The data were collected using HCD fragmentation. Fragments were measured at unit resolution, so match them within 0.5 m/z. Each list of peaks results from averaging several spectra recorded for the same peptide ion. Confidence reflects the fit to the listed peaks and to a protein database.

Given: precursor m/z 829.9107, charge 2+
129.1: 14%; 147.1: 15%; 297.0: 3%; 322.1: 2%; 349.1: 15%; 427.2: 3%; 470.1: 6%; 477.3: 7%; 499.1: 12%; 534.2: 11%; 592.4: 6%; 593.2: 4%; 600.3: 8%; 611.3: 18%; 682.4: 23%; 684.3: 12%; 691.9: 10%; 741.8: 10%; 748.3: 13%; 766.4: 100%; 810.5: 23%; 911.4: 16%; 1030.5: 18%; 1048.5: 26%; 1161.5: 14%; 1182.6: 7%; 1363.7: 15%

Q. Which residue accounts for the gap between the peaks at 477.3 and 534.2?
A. The interval measures 56.9 and matches glycine (G), residue mass 57.0.

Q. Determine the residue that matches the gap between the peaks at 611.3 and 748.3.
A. Between the peaks lies a gap of 137.0, matching histidine (H), for which the residue mass is 137.1.

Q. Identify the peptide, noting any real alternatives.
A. TGHAMLHTLYGQAMK (confident)

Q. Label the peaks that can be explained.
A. 129.1 y(1)-H2O, 147.1 y(1), 349.1 y(3) or b(4)-H2O, 470.1 a(5), 477.3 y(4), 534.2 y(5), 611.3 b(6), 682.4 y(12)++, 741.8 y(13)-H2O++, 748.3 b(7), 810.5 y(7), 911.4 y(8), 1030.5 y(9)-H2O, 1048.5 y(9), 1161.5 y(10), 1182.6 b(11), 1363.7 y(12)